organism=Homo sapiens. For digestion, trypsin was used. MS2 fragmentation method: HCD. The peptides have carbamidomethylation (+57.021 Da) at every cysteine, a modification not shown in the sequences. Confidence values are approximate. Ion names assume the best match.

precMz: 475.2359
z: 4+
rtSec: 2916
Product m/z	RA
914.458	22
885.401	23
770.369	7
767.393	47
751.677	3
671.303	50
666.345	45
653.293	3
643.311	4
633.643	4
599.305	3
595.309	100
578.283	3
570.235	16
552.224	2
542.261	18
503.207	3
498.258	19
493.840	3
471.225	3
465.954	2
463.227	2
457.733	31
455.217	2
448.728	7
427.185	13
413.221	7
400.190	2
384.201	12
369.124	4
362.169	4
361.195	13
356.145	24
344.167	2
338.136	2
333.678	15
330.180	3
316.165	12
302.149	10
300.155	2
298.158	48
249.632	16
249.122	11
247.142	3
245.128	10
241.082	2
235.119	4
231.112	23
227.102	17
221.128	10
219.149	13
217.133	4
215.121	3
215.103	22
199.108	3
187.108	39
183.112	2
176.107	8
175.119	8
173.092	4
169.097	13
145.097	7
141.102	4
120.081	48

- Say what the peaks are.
  120.081: F immonium
141.102: a2+
145.097: TA-CO internal
169.097: b2+
173.092: TA internal
175.119: y1+
187.108: VD-CO internal
199.108: y4+++
215.103: VD internal
217.133: PF-CO internal
219.149: VF-CO internal
221.128: FT-CO internal
227.102: PE internal
231.112: FT-H2O internal
235.119: PH internal
245.128: PF internal
247.142: VF internal
249.122: FT internal
249.632: y3++
298.158: y4++
316.165: b3+
333.678: y5++
338.136: PEE-H2O internal
344.167: y2-NH3+
356.145: PEE internal
361.195: y2+
362.169: DVF internal
384.201: y6++
413.221: b4+
448.728: y7-H2O++
455.217: PEEV internal
457.733: y7++
471.225: PFPE internal
498.258: y3+
542.261: b5+
578.283: y4-NH3+
595.309: y4+
643.311: a6+
653.293: b6-H2O+
666.345: y5+
671.303: b6+
767.393: y6+
770.369: b7+
885.401: b8+
914.458: y7+

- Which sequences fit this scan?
  APFPEEVDVFTAPHWR - firm

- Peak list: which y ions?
  y1, y2, y3, y4, y5, y6 and y7.

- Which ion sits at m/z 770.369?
  m/z 770.369, ion b7+, the first 7 residues (APFPEEV), charge 1+.

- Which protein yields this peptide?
  F-box/LRR-repeat protein 5 (FBXL5, Q9UKA1), residues 2 to 17.